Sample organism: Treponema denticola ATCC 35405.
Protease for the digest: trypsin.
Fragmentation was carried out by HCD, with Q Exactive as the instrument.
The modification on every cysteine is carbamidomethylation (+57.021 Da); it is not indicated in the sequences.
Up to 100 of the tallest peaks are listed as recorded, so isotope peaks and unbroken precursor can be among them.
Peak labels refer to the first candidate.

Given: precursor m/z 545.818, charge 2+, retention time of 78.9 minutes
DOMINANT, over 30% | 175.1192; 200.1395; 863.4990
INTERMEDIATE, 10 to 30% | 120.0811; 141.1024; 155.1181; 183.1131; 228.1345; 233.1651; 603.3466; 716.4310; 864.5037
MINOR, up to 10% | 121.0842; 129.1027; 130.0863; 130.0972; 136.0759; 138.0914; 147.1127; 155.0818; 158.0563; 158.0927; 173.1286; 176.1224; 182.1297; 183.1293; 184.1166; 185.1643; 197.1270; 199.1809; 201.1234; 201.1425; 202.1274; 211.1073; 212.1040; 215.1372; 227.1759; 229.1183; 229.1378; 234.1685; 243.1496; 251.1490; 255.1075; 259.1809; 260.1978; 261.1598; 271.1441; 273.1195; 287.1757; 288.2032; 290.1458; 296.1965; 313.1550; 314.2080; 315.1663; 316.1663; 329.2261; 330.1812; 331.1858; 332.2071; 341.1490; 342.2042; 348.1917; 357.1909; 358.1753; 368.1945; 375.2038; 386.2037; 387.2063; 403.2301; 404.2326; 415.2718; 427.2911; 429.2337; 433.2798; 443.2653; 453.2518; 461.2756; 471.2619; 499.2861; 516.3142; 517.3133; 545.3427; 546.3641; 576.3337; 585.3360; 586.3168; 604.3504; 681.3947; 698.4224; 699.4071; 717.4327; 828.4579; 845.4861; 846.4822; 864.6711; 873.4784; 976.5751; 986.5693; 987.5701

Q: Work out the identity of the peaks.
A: 175.12 y1 +R; 290.15 y2 +D; 403.23 y3 +L; 516.31 y4 +L; 603.35 y5 +S; 716.43 y6 +L; 863.50 y7 +F; 976.58 y8 +I; 228.13 b2 +NI; 375.20 b3 +F; 158.09 y1-17; 273.12 y2-17; 386.20 y3-17; 499.29 y4-17; 585.34 y5-18; 586.32 y5-17; 698.42 y6-18; 699.41 y6-17; 845.49 y7-18; 211.11 b2-17; 357.19 b3-18; 358.18 b3-17; 471.26 b4-17; 200.14 a2; 173.13 internal LS-28; 183.11 internal LS-18; 199.18 internal LL-28; 201.12 internal LS; 227.18 internal LL; 229.12 internal LD; 233.17 internal IF-28; 261.16 internal IF; 296.20 internal LSL-18; 314.21 internal LSL; 330.18 internal FLS-18; 342.20 internal LLD; 348.19 internal FLS; 427.29 internal LSLL; 429.23 internal SLLD; 461.28 internal IFLS; 120.08 imm F; 121.08 imm F iso1; 176.12 y1 iso1; 184.12 internal LS-18 iso1; 201.14 a2 iso1; 202.13 internal LS iso1; 229.14 b2 iso1; 234.17 internal IF-28 iso1; 331.19 internal FLS-18 iso1; 387.21 y3-17 iso1; 404.23 y3 iso1; 517.31 y4 iso1; 604.35 y5 iso1; 717.43 y6 iso1; 846.48 y7-18 iso1; 864.50 y7 iso1

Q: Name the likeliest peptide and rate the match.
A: NIFLSLLDR
Conf.: near certain, 99%

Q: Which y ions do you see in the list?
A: y1, y2, y3, y4, y5, y6, y7 and y8.

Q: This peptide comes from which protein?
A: DUF2259 domain-containing protein (TDE_1519, Q73MI9), residues 86 to 94.

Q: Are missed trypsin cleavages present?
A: No, none.

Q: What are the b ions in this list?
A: b2 and b3.